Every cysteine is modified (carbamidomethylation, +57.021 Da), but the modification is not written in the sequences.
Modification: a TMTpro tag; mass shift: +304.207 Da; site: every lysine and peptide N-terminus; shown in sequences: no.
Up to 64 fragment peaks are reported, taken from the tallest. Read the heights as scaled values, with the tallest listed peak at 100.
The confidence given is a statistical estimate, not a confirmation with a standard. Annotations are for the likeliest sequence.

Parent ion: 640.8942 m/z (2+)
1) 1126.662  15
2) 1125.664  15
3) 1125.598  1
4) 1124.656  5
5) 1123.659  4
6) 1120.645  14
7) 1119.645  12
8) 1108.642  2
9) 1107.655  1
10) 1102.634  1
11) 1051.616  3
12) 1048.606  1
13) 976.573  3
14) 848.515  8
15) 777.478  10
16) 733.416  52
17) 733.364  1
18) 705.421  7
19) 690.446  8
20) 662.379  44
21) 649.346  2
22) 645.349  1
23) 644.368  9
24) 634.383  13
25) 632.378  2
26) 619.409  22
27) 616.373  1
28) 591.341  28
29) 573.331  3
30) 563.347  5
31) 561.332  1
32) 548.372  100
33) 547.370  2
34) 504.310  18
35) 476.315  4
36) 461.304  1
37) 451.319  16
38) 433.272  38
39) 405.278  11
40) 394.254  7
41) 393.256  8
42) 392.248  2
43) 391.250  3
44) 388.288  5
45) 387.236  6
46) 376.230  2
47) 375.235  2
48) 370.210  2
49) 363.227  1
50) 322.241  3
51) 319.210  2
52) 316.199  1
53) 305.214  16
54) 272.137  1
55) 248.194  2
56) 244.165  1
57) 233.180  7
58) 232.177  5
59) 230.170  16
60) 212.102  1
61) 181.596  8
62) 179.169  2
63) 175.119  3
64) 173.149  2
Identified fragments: y1 +K (451.32), y2 +P (548.37), y3 +A (619.41), y4 +A (690.45), y5 +S (777.48), y6 +A (848.52), b1 +Q (433.27), b2 +A (504.31), b3 +S (591.34), b4 +A (662.38), b5 +A (733.42), b3-H2O (573.33), b4-H2O (644.37), b4-NH3 (645.35), a1 (405.28), a2 (476.32), a3 (563.35), a4 (634.38), a5 (705.42), parent-NH3²⁺ (632.38), whole tag (305.21)
Possible peptides:
  QASAAPK (99%)
Mods: only the fixed ones; Calculated mass: 1279.7745 Da; Bond coverage: 6 of 6; Protein's organism: Mus musculus; Cleavage: one end was not made by the enzyme; Order taken from the database: none

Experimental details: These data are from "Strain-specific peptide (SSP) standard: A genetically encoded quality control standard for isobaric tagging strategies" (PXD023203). Material from Mus musculus was analysed. Conditions of this sample: material: liver; mixed channels: liver from 8 mouse strains (129S1/SvImJ, A/J, C57BL/6J, CAST/EiJ, NOD/ShiLtJ, NZO/HlLtJ, PWK/PhJ, WSB/EiJ). The enzyme used for digestion was trypsin. Acquisition details: instrument Orbitrap Eclipse, fragmentation HCD.